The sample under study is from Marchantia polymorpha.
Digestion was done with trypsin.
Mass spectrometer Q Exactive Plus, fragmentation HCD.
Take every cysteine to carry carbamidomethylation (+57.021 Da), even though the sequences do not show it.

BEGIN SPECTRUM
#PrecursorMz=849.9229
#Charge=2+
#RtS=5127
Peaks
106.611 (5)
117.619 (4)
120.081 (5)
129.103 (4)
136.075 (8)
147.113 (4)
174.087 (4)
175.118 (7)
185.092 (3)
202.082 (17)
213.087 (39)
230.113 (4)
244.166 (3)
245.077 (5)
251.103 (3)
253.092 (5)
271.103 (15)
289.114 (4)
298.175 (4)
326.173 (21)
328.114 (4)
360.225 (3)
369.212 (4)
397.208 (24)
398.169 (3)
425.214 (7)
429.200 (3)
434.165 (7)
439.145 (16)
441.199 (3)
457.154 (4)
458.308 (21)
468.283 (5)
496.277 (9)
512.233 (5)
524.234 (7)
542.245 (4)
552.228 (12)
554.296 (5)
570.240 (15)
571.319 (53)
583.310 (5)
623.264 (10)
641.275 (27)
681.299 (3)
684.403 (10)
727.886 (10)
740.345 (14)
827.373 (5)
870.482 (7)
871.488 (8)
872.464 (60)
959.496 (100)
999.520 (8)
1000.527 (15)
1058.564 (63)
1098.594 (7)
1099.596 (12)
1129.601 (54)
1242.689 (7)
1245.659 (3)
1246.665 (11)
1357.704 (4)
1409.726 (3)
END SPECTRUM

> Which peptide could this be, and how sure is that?
1. EDPDLAVSPAMDGLLR - 0.99

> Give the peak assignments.
y1 (175.118), internal-SP (185.092), internal-DP (213.087), b2 (245.077), internal-PDL (326.173), internal-DPD (328.114), internal-PDLA (397.208), b4-H2O (439.145), internal-DPDL (441.199), b4 (457.154), y4 (458.308), internal-PDLAV (496.277), a5 (542.245), b5-H2O (552.228), b5 (570.240), internal-PDLAVS (583.310), b6-H2O (623.264), b6 (641.275), y14++ (727.886), b7 (740.345), b8 (827.373), y8 (872.464), y9 (959.496), y10 (1058.564), y11 (1129.601), y12 (1242.689), y13 (1357.704)